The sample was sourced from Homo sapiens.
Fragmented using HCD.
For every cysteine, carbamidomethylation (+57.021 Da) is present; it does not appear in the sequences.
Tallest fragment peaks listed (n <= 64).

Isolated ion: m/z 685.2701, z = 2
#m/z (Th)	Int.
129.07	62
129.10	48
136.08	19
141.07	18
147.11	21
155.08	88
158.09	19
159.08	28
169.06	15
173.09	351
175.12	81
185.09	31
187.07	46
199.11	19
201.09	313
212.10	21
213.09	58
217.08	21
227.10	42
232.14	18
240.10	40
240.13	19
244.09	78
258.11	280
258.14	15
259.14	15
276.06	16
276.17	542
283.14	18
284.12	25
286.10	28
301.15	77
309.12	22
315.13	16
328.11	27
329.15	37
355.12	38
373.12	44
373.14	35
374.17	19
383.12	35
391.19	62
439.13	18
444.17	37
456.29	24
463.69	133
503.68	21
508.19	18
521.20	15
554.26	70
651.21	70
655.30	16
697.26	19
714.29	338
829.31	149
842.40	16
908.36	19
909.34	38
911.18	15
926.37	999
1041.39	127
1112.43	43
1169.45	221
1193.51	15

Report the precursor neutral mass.
Neutral mass = 2 × (m/z − 1.00728) = 1368.526 Da.

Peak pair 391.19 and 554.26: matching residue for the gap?
Gap 163.07: tyrosine (Y), residue mass 163.06.

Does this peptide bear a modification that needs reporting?
No modification to report.

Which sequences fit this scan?
AEGADPDCYDTR
P(correct): 99%

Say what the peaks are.
y1 175.12; y2 276.17; y3 391.19; y4 554.26; y5 714.29; y6 829.31; y7 926.37; y7²⁺ 463.69; y8 1041.39; y8²⁺ 521.20; y9 1112.43; y10 1169.45; b2 201.09; b3 258.11; b4 329.15; b5 444.17; y1-NH3 158.09; y2-NH3 259.14; y3-NH3 374.17; y5-NH3 697.26; y7-H2O 908.36; y7-NH3 909.34; b3-H2O 240.10; a2 173.09; a4 301.15; int GA 129.07; int EG-CO 159.08; int EG-H2O 169.06; int DP-CO 185.09; int EG 187.07; int DP 213.09; int DT 217.08; int GAD 244.09; int DC 276.06; int ADP 284.12; int DPD 328.11; int PDC 373.12; int EGAD 373.14; int DCY 439.13; int PDCYD 651.21; Y immonium 136.08